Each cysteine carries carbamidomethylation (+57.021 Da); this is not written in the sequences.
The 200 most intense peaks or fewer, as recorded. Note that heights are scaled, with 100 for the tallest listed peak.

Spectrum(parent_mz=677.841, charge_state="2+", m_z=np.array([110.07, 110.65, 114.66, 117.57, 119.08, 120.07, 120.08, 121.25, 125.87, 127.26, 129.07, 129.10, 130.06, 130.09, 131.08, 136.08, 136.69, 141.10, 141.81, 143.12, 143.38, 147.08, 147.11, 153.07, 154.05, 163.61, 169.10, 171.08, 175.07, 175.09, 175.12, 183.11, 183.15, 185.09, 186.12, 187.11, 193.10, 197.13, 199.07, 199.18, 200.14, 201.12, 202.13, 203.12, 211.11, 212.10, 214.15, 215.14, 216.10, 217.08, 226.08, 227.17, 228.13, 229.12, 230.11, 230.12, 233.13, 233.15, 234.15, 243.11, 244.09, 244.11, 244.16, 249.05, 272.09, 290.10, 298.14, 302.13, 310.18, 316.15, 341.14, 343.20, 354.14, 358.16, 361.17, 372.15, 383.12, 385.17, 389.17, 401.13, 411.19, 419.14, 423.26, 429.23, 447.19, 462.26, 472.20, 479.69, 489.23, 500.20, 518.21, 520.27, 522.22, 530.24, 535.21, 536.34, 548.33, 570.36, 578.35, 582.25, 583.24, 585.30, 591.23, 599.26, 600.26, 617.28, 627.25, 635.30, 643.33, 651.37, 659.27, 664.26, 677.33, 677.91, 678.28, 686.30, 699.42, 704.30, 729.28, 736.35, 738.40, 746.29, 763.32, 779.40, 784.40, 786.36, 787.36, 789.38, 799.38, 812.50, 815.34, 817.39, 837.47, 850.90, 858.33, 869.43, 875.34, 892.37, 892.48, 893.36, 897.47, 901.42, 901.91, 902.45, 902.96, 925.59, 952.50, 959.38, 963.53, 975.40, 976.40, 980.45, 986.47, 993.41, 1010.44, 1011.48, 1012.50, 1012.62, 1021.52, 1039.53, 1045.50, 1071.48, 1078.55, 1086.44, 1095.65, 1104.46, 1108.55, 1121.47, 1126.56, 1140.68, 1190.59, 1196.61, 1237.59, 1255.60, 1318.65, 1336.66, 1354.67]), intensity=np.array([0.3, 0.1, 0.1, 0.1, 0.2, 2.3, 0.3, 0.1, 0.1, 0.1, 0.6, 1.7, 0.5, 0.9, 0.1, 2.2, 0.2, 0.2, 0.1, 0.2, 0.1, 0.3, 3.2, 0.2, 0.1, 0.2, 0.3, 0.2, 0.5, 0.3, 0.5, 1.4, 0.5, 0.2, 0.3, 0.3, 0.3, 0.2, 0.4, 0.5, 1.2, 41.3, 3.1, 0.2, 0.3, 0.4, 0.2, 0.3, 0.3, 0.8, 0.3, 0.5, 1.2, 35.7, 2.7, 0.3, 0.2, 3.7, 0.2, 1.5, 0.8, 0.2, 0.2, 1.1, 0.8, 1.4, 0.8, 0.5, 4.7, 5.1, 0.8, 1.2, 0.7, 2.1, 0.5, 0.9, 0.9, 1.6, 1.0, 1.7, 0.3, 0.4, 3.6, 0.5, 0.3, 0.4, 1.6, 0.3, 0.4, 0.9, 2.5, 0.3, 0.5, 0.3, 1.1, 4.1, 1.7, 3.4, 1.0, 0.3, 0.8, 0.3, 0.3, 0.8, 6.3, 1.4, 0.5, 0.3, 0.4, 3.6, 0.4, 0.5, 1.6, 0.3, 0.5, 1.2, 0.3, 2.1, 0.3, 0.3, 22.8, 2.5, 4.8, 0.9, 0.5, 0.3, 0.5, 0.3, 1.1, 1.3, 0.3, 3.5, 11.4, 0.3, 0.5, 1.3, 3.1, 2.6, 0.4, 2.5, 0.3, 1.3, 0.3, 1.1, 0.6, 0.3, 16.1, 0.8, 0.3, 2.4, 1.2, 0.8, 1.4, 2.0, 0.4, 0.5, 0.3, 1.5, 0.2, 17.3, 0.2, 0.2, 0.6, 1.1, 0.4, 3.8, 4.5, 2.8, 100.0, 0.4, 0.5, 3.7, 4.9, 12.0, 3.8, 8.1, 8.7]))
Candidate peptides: {"VESSDVSDLLYK": "very high, 99%"}
Mods: none; Molecular formula: C59H95N13O23; Monoisotopic mass: 1353.6664 Da; Share of listed intensity explained: 72%; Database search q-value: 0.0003; Measured neutral mass: 1353.667 Da; Order taken from the database: none
Identified fragments:
| m/z | ion |
|---|---|
| 129.10 | y1-18 |
| 130.09 | y1-17 |
| 136.08 | Y immonium |
| 147.08 | int(SS-28) |
| 147.11 | y1 |
| 169.10 | int(VS-18) |
| 175.07 | int(SS) |
| 187.11 | int(VS) |
| 199.07 | int(ES-18) |
| 199.18 | int(LL-28) |
| 201.12 | a2 |
| 202.13 | a2 13C |
| 211.11 | b2-18 |
| 217.08 | int(ES) |
| 227.17 | int(LL) |
| 229.12 | b2 |
| 230.12 | b2 13C |
| 272.09 | int(SSD-18) |
| 290.10 | int(SSD) |
| 298.14 | b3-18 |
| 302.13 | int(SDV) |
| 310.18 | y2 |
| 316.15 | b3 |
| 385.17 | b4-18 |
| 389.17 | int(SSDV) |
| 419.14 | int(ESSD) |
| 423.26 | y3 |
| 429.23 | int(SDLL) |
| 500.20 | b5-18 |
| 518.21 | b5 |
| 520.27 | y9^2+ |
| 536.34 | y4 |
| 599.26 | b6-18 |
| 617.28 | b6 |
| 651.37 | y5 |
| 686.30 | b7-18 |
| 704.30 | b7 |
| 738.40 | y6 |
| 837.47 | y7 |
| 952.50 | y8 |
| 1021.52 | y9-18 |
| 1039.53 | y9 |
| 1045.50 | b10 |
| 1108.55 | y10-18 |
| 1126.56 | y10 |
| 1237.59 | y11-18 |
| 1255.60 | y11 |
| 1354.67 | precursor |

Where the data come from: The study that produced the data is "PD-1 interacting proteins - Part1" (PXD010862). The analysed material came from Mus musculus. Recorded for this sample: material: CD4+ effector T cells; extract: Strep-Tactin affinity purification of PD-1 complexes. The sample was digested using trypsin. Analysis was carried out on Orbitrap Fusion Lumos. Multiply charged fragments may be listed at their singly charged m/z, since the data were charge-deconvoluted.